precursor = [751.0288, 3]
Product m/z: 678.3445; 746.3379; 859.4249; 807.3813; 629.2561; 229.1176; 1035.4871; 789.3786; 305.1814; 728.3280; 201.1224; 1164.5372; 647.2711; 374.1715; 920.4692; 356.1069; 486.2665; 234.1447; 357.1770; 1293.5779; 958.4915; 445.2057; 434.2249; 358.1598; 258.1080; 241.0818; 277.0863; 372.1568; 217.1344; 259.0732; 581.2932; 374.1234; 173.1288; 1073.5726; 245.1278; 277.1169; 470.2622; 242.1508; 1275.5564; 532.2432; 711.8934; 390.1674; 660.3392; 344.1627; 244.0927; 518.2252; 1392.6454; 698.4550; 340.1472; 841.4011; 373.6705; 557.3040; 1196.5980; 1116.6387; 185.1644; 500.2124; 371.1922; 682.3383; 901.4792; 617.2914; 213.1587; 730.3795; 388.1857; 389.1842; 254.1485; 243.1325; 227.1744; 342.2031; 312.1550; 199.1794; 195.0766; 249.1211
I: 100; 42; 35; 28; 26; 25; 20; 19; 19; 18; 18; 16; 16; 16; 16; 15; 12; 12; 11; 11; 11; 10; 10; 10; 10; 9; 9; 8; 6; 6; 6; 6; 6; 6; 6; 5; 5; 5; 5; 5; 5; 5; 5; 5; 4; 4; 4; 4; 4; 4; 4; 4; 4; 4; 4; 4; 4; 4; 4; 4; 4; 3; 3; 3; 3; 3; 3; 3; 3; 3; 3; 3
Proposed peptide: EM[Oxidation]IQEVIVEEDLEPFEASK
Assignment confidence: very high
Mods: oxidation on M2
Elemental formula: C98H155N21O37S
Error: +1.4 ppm
Matched intensity: 84%
Bond coverage: 16 of 18
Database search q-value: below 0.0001
Organism: Saccharomyces cerevisiae
Fragment matches:
* 185.1644 = internal VI-CO
* 201.1224 = internal EV-CO
* 213.1587 = internal VI
* 217.1344 = internal PF-CO
* 229.1176 = internal EV
* 234.1447 = y2
* 242.1508 = internal IQ
* 243.1325 = internal LE
* 245.1278 = internal PF
* 249.1211 = internal FE-CO
* 258.1080 = internal QE
* 259.0732 = b2-H2O
* 277.0863 = b2
* 277.1169 = internal FE
* 305.1814 = y3
* 340.1472 = internal VEE-H2O
* 342.2031 = internal EVI
* 357.1770 = internal QEV
* 358.1598 = internal VEE
* 371.1922 = internal IQE
* 372.1568 = b3-H2O
* 374.1715 = internal EPF
* 389.1842 = internal M[Oxidation]IQ
* 390.1674 = b3
* 434.2249 = y4
* 445.2057 = internal PFEA
* 470.2622 = internal IQEV
* 500.2124 = b4-H2O
* 518.2252 = b4
* 532.2432 = internal PFEAS
* 581.2932 = y5
* 629.2561 = b5-H2O
* 647.2711 = b5
* 660.3392 = y6-H2O
* 678.3445 = y6
* 682.3383 = b6-CH4SO
* 728.3280 = b6-H2O
* 746.3379 = b6
* 789.3786 = y7-H2O
* 807.3813 = y7
* 841.4011 = b7-H2O
* 859.4249 = b7
* 920.4692 = y8
* 958.4915 = b8
* 1035.4871 = y9
* 1164.5372 = y10
* 1275.5564 = y11-H2O
* 1293.5779 = y11
* 1392.6454 = y12

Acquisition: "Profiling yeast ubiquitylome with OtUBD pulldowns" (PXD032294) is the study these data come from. The sample originates from Saccharomyces cerevisiae. Sample conditions: material: whole cell lysate, affinity pulldown eluate; medium: YPD; time: mid-exponential phase. Digestion enzyme: trypsin. The mass spectrometer was Q Exactive.